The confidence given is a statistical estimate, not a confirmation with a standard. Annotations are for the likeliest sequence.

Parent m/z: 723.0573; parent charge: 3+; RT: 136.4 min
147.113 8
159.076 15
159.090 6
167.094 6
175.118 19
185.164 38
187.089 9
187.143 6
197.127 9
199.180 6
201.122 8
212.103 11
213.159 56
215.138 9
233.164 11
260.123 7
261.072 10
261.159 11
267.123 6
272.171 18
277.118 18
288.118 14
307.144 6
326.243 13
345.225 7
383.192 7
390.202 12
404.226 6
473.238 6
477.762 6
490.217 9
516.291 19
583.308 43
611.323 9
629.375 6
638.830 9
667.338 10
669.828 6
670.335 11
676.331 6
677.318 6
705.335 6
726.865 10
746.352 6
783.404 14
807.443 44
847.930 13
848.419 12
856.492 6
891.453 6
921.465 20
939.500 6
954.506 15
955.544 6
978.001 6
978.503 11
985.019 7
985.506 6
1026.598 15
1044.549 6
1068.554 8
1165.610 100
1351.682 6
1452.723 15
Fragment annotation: y1 (175.118), a2 (185.164), IT-CO internal (187.143), PV internal (197.127), PN internal (212.103), b2 (213.159), IT internal (215.138), IF-CO internal (233.164), TE[+57.0215]-CO internal (260.123), IF internal (261.159), FE internal (277.118), TE[+57.0215] internal (288.118), b3 (326.243), y3 (345.225), IFE internal (390.202), y7(2+) (404.226), y8(2+) (477.762), y10(2+) (583.308), y5 (611.323), y11-H2O(2+) (667.338), y11(2+) (676.331), y12(2+) (726.865), y13(2+) (783.404), y7 (807.443), y14(2+) (847.930), y15(2+) (921.465), y8 (954.506), y16(2+) (978.001), y16(2+) 13C (978.503), y9 (1068.554), y10 (1165.610), y11 (1351.682), y12 (1452.723)
Proposed peptide: VLIFEITE[+57.0215]PNFPVHEAVR
Estimated confidence: fairly confident
Modifications: carbamidomethylation on E8
Precursor mass error: +1.3 ppm
Backbone bonds with an ion: 13 of 17
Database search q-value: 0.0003

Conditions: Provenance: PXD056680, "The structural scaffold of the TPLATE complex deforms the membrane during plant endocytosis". The specimen is from Arabidopsis thaliana. The proteins had been digested by trypsin.